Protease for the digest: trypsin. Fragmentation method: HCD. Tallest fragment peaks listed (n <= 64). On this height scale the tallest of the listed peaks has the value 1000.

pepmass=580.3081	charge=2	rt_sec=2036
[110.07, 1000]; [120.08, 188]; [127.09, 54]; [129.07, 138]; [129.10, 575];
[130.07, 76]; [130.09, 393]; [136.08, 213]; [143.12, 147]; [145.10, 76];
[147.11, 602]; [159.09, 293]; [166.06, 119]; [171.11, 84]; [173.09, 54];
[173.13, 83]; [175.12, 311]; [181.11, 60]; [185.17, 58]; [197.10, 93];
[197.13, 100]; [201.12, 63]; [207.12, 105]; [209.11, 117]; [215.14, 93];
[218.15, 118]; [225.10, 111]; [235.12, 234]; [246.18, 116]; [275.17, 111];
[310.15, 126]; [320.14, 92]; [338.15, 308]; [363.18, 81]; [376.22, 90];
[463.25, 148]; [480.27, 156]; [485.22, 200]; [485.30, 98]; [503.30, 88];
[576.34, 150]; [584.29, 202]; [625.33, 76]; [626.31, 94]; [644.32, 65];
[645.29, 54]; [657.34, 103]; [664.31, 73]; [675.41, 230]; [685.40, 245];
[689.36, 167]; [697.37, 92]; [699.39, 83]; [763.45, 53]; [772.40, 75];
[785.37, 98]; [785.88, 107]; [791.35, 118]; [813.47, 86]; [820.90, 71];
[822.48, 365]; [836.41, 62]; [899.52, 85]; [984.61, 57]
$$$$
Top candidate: (+42.01)-ASHFVLSTGAK
Match confidence: 0.99
Modified residues: acetylation on the N-terminus
Theoretical neutral mass: 1158.6033 Da
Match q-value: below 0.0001
Order not shown by the fragments: A1-S2
Peaks accounted for:
110.07 → H immonium
147.11 → y1
129.10 → y1-H2O
130.09 → y1-NH3
822.48 → y8
338.15 → b3
675.41 → y7
584.29 → b5
485.22 → b4
120.08 → F immonium
480.27 → y9++
576.34 → y6
463.25 → y5
129.07 → int. GA
310.15 → a3
218.15 → y2
275.17 → y3
225.10 → int. SH
197.10 → int. SH-CO
697.37 → b6
320.14 → b3-H2O
376.22 → y4
201.12 → y2-NH3
173.09 → a2